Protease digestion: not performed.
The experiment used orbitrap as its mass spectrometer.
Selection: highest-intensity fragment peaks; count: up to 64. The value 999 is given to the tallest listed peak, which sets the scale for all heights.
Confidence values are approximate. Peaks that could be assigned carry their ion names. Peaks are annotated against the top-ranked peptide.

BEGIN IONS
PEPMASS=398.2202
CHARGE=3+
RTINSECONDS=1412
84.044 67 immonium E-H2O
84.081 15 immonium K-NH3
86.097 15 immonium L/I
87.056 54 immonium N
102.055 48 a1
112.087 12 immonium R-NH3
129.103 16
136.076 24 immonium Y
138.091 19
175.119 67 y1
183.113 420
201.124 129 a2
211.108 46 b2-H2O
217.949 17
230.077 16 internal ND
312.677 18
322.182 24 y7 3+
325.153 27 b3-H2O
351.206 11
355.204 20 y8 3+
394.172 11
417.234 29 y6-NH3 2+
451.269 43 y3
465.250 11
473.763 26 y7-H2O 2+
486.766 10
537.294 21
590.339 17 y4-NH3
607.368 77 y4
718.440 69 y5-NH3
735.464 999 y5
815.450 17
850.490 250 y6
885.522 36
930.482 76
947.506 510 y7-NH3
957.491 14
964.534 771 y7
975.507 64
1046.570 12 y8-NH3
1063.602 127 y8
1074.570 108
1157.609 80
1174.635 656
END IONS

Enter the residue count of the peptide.
9 residues in total.

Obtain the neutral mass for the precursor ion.
It is 1191.639 Da, since (m/z − 1.00728) × 3 gives that value.

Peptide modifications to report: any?
No modifications to list.

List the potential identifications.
{"EVNDKRYLR": "99%"}